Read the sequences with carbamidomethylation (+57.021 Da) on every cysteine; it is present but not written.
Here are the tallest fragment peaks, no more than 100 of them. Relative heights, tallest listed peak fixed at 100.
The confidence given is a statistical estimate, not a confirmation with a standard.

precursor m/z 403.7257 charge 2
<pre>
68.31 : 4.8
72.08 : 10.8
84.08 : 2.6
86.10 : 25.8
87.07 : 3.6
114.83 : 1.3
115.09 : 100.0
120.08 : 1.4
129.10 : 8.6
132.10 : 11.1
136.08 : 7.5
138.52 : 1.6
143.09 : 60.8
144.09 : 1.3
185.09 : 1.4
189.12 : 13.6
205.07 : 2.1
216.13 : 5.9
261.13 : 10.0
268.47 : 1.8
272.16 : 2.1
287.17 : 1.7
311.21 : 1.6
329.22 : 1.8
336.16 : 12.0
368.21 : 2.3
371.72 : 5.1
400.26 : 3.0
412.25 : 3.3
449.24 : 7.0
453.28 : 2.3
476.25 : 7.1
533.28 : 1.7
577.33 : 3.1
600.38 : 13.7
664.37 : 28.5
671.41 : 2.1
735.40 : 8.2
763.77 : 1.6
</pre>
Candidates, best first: {"AASKLM[Oxidation]GL": "about even, 50%", "AASKIM[Oxidation]GL": "about even, 50%"}
I/L variants: identical fragment masses.
Assignments, assuming the first: y1 132.10; y2 189.12; y3 336.16; y4 449.24; y5 577.33; y6 664.37; y7 735.40; y7^2 368.21; y3-CH4SO 272.16; y6-CH4SO 600.38; y7-CH4SO 671.41; b5-H2O 453.28; a2 115.09; int M[Oxidation]G 205.07; int SK 216.13; int LM[Oxidation] 261.13; int ASK 287.17; int SKL-H2O 311.21; int SKL 329.22; int ASKL 400.26; int SKLM[Oxidation] 476.25; imm. K-NH3 84.08; imm. L/I 86.10

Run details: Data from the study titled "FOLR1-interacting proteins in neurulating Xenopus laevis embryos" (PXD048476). Species of origin: Xenopus laevis. Proteolytic enzyme: trypsin. The peptides were measured on Q Exactive.